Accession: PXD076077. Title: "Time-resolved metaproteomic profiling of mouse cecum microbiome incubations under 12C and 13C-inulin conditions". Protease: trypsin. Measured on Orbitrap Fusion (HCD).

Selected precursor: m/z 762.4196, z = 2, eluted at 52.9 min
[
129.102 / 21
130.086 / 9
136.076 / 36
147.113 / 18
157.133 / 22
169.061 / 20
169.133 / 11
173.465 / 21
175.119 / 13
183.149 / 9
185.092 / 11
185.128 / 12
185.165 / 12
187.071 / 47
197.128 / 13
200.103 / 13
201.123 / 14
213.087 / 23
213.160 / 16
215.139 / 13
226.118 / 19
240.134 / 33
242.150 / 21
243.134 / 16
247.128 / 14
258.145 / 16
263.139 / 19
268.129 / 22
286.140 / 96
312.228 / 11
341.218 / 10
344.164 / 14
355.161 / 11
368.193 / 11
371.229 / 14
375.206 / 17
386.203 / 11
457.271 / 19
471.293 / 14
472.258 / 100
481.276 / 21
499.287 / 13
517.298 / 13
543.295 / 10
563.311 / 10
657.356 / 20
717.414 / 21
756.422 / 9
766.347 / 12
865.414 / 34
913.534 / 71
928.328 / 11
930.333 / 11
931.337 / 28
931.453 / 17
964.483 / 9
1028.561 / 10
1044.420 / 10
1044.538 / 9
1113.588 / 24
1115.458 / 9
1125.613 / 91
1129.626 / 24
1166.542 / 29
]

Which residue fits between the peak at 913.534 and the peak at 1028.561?
Observed difference: 115.027. Matching residue: aspartate (D). Residue mass: 115.027.

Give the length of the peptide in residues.
Peptide length = 14 residues.

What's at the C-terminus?
K (lysine).

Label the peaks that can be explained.
mz,ion
129.102,y1-H2O+
130.086,y1-NH3+
147.113,y1+
169.061,b2-H2O+
187.071,b2+
258.145,a3+
268.129,b3-H2O+
286.140,b3+
371.229,y3-H2O+
457.271,y8++
499.287,y4-H2O+
517.298,y4+
563.311,y10++
717.414,y6+
913.534,y8+
1028.561,y9+
1125.613,y10+

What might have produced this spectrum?
EGVLPDPVTVQEIK (prob. 0.99)
Probably co-isolated: EGGHTVGAGVVSDILD (2+), giving y2+ 247.128, b9+ 766.347, b10+ 865.414, b11+ 964.483, b13+ 1166.542